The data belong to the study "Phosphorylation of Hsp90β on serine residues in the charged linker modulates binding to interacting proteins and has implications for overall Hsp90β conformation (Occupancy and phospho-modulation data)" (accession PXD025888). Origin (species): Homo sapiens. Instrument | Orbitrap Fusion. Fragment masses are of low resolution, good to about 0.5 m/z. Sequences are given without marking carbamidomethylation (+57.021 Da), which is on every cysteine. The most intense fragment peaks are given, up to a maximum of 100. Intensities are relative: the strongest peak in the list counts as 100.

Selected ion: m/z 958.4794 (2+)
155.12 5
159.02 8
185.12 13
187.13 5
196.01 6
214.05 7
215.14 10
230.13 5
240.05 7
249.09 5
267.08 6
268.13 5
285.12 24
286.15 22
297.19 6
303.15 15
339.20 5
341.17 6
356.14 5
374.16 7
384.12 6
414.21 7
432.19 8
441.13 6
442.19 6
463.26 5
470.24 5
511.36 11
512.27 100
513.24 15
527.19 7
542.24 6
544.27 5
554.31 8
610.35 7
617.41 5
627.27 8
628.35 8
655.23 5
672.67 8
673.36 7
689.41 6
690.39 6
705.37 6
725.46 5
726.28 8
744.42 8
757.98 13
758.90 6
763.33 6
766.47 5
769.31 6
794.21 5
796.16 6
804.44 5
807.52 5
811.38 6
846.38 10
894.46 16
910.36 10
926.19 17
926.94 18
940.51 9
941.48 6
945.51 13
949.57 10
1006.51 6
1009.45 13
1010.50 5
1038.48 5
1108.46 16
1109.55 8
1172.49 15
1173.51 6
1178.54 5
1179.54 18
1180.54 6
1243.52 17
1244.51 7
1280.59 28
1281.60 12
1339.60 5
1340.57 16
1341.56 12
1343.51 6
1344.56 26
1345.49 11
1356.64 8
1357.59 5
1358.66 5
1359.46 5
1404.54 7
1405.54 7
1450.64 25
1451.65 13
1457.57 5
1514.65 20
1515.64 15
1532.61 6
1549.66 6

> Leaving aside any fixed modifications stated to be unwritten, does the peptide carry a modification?
Yes. On the peptide: oxidation on M12, a heavy SILAC label on K13 and a heavy SILAC label on R18.

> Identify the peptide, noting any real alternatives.
GSSAVGLTAYVM[+15.9949]K[+8.0142]DPETR[+10.0083]
ID confidence: confident

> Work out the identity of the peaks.
185.12 is y1; 214.05 is b3-H2O; 285.12 is b4-H2O; 286.15 is y2; 303.15 is b4; 374.16 is a5; 384.12 is b5-H2O; 441.13 is b6-H2O; 512.27 is y4; 513.24 is y4 isotope; 544.27 is a7; 554.31 is b7-H2O; 627.27 is y5; 655.23 is b8-H2O; 673.36 is b8; 726.28 is b9-H2O; 744.42 is b9; 757.98 is y13^2; 763.33 is y6; 910.36 is y7; 949.57 is precursor-H2O^2; 1006.51 is b11; 1009.45 is y8; 1010.50 is y8 isotope; 1172.49 is y9; 1173.51 is y9 isotope; 1243.52 is y10; 1244.51 is y10 isotope; 1344.56 is y11; 1345.49 is y11 isotope; 1404.54 is b14; 1405.54 is b14 isotope; 1514.65 is y13; 1515.64 is y13 isotope

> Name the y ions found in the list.
y1, y2, y4, y5, y6, y7, y8, y9, y10, y11 and y13.

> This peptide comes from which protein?
DNA replication licensing factor MCM4 (MCM4, P33991), residues 537 to 554.

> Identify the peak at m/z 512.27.
mz=512.27; ion=y4; description=the last 4 residues (PETR), charge 1+